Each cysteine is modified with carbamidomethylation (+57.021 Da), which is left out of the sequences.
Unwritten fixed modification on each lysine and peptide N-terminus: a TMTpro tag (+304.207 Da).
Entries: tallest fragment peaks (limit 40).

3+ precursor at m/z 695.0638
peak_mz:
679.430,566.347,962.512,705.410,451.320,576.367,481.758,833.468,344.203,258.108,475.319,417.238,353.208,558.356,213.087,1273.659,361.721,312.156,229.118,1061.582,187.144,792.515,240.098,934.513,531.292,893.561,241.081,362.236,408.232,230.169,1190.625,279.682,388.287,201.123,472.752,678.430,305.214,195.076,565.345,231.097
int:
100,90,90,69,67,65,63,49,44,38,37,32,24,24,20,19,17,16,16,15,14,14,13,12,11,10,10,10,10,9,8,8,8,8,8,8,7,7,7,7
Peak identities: 201.123 [int EV-CO] | 213.087 [int TE-H2O] | 229.118 [int EV] | 231.097 [int TE] | 240.098 [int EQ-H2O] | 258.108 [int EQ] | 305.214 [intact tag] | 362.236 [b1+] | 451.320 [y1+] | 475.319 [b2+] | 558.356 [b3-H2O+] | 566.347 [y2+] | 576.367 [b3+] | 679.430 [y3+] | 705.410 [b4+] | 792.515 [y4+] | 833.468 [b5+] | 893.561 [y5+] | 934.513 [a6+] | 962.512 [b6+] | 1061.582 [b7+] | 1190.625 [b8+] | 1273.659 [b9-H2O+]
Peptide call: GLTEQEVETILDK
How sure: almost certain, 99%
Close rivals: none close
Calculated monoisotopic mass: 2082.1705 Da
Error: -0.5 ppm
Matched intensity: 73%
Backbone bonds with an ion: 12 of 12
Species: Homo sapiens
Precursor neutral mass: 2082.170 Da
Order not fixed by the main ion series: none

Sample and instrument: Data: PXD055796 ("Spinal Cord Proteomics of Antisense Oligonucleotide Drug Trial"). Taxonomy: Homo sapiens. Conditions of this sample: run type: fraction series; material: spinal cord tissue; extract: high-pH reversed-phase peptide fraction; fraction: 62. For digestion, trypsin was used. Fragmentation was carried out by HCD, with Orbitrap Astral as the instrument.